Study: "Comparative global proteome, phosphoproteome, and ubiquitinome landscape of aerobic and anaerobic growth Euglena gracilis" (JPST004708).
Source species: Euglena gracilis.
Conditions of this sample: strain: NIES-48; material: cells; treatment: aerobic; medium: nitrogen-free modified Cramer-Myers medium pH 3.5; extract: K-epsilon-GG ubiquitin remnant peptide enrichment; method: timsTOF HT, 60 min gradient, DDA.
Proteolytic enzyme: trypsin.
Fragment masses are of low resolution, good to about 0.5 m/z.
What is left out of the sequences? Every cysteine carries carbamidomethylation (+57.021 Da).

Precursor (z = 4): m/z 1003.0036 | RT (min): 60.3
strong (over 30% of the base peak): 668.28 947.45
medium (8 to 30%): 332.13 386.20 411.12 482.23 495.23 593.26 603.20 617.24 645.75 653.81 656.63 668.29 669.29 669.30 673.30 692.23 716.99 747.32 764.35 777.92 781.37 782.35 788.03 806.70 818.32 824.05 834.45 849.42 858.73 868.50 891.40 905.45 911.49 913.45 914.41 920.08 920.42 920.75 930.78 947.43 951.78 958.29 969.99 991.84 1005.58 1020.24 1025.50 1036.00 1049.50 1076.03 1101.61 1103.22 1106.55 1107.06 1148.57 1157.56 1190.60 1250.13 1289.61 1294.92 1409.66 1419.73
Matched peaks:
603.20	b5-18
668.28	y5
692.23	b6
764.35	y6-17
781.37	y6
891.40	b9
947.45	b21^2
1025.50	y8
1157.56	b25^2
1250.13	y24^2
1419.73	y12-17
Top candidate: EM(+15.99)QSEAGAAGALHGALAAGAIATTFTASQGLLLMIPNM(+15.99)YK
Posterior probability: 60%